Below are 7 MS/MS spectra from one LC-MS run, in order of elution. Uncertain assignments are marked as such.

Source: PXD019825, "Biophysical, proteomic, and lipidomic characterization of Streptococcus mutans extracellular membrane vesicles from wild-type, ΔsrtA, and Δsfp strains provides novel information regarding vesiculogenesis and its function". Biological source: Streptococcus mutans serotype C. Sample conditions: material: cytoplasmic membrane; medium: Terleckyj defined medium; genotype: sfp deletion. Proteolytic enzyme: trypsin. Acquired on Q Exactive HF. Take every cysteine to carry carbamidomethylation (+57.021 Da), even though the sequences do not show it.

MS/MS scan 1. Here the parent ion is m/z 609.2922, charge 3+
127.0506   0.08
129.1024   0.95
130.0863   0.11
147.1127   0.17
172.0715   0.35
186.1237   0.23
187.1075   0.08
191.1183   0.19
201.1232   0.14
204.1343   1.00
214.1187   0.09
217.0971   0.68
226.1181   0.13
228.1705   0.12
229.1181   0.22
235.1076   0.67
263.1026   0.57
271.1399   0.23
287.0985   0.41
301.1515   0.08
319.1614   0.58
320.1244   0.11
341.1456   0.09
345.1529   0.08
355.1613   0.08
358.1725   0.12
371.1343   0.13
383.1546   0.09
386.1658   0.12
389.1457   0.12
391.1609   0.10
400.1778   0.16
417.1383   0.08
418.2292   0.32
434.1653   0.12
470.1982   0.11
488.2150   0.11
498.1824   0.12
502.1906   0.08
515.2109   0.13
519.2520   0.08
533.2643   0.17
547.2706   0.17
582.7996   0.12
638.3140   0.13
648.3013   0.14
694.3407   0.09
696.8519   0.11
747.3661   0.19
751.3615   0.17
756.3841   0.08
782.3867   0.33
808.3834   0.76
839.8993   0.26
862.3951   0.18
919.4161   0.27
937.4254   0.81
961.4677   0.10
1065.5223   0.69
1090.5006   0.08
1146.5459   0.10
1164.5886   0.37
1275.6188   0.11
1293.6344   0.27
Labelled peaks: -
Top hit: no confident match

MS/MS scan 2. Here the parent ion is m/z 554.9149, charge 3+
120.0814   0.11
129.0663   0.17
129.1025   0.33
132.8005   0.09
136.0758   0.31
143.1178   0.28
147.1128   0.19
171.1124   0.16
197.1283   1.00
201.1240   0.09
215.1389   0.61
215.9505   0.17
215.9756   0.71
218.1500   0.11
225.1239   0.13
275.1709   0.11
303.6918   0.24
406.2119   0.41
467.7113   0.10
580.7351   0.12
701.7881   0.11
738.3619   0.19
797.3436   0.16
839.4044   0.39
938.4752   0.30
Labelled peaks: -
Top hit: not identified

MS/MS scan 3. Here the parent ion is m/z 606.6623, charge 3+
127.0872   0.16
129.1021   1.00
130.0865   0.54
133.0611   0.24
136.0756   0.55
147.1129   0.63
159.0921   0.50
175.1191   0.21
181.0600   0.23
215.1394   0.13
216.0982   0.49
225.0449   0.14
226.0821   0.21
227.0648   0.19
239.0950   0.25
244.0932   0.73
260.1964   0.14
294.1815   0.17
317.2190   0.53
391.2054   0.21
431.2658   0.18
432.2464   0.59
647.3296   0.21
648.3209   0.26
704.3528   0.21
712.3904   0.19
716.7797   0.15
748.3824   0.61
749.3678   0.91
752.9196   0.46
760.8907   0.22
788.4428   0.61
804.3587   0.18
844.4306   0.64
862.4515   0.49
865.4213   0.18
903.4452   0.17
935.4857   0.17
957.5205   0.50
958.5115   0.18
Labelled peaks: -
Top hit: unassigned

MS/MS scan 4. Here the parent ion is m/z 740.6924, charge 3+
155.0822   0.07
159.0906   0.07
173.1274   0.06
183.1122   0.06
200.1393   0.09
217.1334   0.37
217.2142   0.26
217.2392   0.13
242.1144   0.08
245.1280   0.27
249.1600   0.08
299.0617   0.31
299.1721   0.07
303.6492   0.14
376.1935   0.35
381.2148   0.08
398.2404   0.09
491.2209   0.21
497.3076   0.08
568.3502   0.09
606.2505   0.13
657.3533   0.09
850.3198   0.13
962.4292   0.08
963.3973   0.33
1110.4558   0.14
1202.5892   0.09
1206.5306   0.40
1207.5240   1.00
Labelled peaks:
y3: 376.19
y4: 491.22
y5: 606.25
y8: 962.43
y10: 1206.53
b4: 398.24
b5: 497.31
b6: 568.35
b4-NH3: 381.21
a2: 200.14
y10 iso1: 1207.52
Top hit: QVVAVATACIPFLENDDSNR picked at isotope +1
How sure: 0.90
Next best: nothing close
Mods: only the fixed ones
Order not fixed by the main ion series: Q1-A4, T7-I10, P11-F12, L13-N15, S18-R20

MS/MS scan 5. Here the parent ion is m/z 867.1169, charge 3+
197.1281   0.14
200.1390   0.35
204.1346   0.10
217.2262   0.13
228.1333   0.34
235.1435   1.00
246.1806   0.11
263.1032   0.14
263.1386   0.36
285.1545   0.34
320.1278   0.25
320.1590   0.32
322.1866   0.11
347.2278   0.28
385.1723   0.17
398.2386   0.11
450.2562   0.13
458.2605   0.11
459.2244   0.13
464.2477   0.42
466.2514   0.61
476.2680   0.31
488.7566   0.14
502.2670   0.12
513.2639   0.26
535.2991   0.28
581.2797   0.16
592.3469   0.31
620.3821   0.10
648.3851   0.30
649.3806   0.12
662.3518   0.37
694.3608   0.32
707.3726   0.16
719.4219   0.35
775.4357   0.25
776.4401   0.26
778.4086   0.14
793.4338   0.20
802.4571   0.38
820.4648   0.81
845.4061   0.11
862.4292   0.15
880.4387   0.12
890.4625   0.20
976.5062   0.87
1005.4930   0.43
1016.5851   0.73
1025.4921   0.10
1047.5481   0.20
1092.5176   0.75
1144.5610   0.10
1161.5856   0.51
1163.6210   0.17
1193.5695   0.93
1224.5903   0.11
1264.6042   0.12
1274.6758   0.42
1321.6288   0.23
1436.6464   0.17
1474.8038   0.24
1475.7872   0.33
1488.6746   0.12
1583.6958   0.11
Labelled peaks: -
Top hit: no reliable match
Part of the spectrum fits: YVGLNLSDYVSIINAPTADKPYGK [z=3] - y2 204.13, b2 263.14, b3 320.16, y4 464.25, y5 592.35, y6 707.37, y7 778.41, b8 862.43, y9 976.51, b9 1025.49, y10 1047.55, y11 1161.59, y12 1274.68

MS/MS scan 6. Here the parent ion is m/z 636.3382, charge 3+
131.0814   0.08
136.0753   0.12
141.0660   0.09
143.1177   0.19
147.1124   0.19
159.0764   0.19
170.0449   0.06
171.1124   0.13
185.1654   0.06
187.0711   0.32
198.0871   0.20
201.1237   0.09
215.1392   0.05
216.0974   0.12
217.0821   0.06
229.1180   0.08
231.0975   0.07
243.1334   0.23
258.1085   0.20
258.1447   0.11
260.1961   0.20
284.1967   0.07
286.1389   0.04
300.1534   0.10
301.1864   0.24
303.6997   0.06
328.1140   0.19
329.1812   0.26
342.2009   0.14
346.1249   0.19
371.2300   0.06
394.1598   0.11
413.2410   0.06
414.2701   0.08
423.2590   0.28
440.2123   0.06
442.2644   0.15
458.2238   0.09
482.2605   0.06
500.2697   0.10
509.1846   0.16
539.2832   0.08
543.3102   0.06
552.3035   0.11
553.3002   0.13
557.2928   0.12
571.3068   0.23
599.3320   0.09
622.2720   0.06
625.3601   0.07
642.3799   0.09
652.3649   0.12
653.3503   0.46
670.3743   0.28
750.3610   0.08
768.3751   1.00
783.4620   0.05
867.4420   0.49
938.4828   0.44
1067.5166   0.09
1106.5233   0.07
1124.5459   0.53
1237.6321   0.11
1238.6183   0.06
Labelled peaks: -
Top hit: no peptide assigned

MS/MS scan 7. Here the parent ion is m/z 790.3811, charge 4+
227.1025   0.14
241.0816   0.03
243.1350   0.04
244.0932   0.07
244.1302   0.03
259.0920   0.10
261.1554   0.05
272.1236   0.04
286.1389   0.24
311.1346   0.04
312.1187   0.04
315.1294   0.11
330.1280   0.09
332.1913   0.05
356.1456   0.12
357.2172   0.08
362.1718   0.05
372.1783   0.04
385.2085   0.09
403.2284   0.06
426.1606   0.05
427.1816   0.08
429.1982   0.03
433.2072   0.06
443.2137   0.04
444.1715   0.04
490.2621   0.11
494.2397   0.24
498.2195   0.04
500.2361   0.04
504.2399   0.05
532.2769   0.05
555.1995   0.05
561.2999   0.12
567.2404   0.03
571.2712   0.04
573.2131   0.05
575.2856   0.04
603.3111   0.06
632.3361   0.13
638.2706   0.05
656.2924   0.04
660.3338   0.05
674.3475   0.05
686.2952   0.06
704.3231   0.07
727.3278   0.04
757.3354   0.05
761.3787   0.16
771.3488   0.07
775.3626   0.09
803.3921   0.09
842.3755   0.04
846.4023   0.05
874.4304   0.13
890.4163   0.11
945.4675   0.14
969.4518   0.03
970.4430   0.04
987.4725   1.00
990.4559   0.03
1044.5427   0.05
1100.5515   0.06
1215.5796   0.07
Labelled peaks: -
Top hit: no reliable match